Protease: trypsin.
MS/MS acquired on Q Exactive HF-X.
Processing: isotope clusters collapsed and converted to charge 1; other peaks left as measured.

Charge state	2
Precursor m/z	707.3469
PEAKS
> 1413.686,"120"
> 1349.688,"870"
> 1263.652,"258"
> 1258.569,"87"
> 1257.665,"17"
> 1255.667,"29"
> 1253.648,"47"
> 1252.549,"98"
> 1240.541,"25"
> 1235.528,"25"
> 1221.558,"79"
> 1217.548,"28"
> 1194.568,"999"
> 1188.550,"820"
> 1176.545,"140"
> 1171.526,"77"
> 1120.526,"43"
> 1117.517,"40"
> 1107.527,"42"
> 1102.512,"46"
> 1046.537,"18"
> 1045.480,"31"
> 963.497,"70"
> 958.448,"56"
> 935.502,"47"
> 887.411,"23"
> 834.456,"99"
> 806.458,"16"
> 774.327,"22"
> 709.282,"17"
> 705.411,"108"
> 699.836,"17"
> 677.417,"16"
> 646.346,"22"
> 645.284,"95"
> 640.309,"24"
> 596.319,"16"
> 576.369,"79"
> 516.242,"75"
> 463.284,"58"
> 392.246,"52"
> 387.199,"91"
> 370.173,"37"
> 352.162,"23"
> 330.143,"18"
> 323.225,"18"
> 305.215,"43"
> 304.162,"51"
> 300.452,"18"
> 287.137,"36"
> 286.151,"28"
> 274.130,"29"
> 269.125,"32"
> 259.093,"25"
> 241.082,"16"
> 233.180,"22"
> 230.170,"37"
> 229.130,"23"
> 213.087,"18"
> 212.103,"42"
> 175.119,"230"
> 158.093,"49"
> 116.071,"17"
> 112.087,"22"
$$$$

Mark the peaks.
y1 175.119
prec 1413.686
b4 705.411
b5 834.456
y5-64 645.284
y3-64 387.199
b8-18 1221.558
b3 576.369
y4-64 516.242
b6 963.497
b2 463.284
y8-64 958.448
b1 392.246
y2 304.162
y1-17 158.093
a6 935.502
intact tag 305.215
y2-17 287.137
y2-18 286.151
y7-64 887.411
imm R-17 112.087
y6-64 774.327
b7-64 1046.537
y5 709.282
a4 677.417
a5 806.458

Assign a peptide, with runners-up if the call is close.
[TMTpro]-SALEEEM[Oxidation]ER
Conf.: 99%

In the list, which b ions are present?
b1, b2, b3, b4, b5 and b6.

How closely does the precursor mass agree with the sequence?
Calculated m/z: 707.3462; error: +1.0 ppm.

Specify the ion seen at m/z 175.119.
Ion: y1. m/z: 175.119. Corresponds to the last residue (R), charge 1+.

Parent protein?
Heme oxygenase 2 (HMOX2, P30519), residues 79 to 87.